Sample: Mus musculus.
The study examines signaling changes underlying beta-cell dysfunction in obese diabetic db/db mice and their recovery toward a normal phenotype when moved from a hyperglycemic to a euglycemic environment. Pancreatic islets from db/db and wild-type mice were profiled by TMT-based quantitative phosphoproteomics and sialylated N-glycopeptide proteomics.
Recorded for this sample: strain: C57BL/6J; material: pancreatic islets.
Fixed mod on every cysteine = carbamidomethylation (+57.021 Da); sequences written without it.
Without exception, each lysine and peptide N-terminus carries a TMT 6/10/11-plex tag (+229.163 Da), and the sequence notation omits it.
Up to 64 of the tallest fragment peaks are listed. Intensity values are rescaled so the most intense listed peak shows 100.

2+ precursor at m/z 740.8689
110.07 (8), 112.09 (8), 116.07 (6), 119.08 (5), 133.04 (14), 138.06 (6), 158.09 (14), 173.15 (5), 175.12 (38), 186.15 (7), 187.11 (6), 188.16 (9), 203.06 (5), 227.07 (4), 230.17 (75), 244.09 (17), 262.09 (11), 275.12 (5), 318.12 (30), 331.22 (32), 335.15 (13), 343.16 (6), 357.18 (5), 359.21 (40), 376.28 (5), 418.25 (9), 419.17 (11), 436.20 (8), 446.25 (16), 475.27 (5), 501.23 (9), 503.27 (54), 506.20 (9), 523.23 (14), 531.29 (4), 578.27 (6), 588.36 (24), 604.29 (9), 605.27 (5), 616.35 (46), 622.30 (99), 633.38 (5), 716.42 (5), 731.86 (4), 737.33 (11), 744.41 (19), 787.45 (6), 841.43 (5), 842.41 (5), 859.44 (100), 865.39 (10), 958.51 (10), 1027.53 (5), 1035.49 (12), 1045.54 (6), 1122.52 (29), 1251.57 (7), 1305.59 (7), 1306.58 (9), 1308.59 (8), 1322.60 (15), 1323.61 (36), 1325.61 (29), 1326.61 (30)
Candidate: ESGIQN[Deamidated]VSTCR
Confidence: secure
Modifications: deamidation on N6; Calculated monoisotopic mass: 1479.7190 Da; Explained intensity: 78%; Bond coverage: 10 of 10; Protein match: Scavenger receptor class B member 1 (Scarb1, Q61009); Residues: 325-335; Precursor neutral mass: 1479.723 Da; Order not fixed by the main ion series: none
Marked peaks:
- y_1, 175.12
- y_2, 335.15
- y_3, 436.20
- y_4, 523.23
- y_5, 622.30
- y_6, 737.33
- y_7, 865.39
- y_9, 1035.49
- y_10, 1122.52
- b_1, 359.21
- b_2, 446.25
- b_3, 503.27
- b_4, 616.35
- b_5, 744.41
- b_6, 859.44
- b_7, 958.51
- b_8, 1045.54
- y_1-NH3, 158.09
- y_2-NH3, 318.12
- y_3-NH3, 419.17
- y_4-NH3, 506.20
- y_5-H2O, 604.29
- y_5-NH3, 605.27
- b_6-H2O, 841.43
- b_6-NH3, 842.41
- b_8-H2O, 1027.53
- a_1, 331.22
- a_2, 418.25
- a_3, 475.27
- a_4, 588.36
- a_5, 716.42
- precursor-H2O++, 731.86
- int(VS), 187.11
- int(QN[Deamidated]), 244.09
- int(TC), 262.09
- int(QN[Deamidated]V), 343.16
- int(IQN[Deamidated]), 357.18
- Imm-R-NH3, 112.09
- Imm-C(cam), 133.04
- cleaved tag, 230.17